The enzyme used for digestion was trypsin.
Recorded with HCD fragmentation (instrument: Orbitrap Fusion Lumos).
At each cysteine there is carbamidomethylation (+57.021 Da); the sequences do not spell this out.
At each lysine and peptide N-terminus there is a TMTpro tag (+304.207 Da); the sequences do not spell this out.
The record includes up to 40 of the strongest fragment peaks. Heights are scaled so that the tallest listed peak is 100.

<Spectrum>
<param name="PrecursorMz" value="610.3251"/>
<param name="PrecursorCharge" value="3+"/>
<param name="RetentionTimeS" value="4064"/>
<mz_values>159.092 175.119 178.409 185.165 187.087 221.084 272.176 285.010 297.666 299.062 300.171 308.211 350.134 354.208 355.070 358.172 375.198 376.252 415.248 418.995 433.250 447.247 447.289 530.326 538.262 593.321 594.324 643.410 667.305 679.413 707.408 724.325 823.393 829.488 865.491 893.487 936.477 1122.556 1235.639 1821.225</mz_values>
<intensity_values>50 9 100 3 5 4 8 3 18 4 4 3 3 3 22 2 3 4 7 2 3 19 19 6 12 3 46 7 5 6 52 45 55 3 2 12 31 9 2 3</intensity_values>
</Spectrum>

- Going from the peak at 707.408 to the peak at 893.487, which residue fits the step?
  Between the peaks lies a gap of 186.079, matching tryptophan (W), for which the residue mass is 186.079.

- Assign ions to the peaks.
  175.119 [y1], 375.198 [y3], 538.262 [y4], 667.305 [y5], 724.325 [y6], 823.393 [y7], 936.477 [y8], 1122.556 [y9], 1235.639 [y10], 376.252 [b1], 447.289 [b2], 594.324 [b3], 707.408 [b4], 893.487 [b5], 358.172 [y3-NH3], 530.326 [b3-CH4SO], 643.410 [b4-CH4SO], 829.488 [b5-CH4SO], 679.413 [a4], 865.491 [a5], 272.176 [internal-IW-CO], 300.171 [internal-IW], 350.134 [internal-GEY], 159.092 [imm W]

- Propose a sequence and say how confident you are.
  - AAM[Oxidation]IWIVGEYAER (0.99)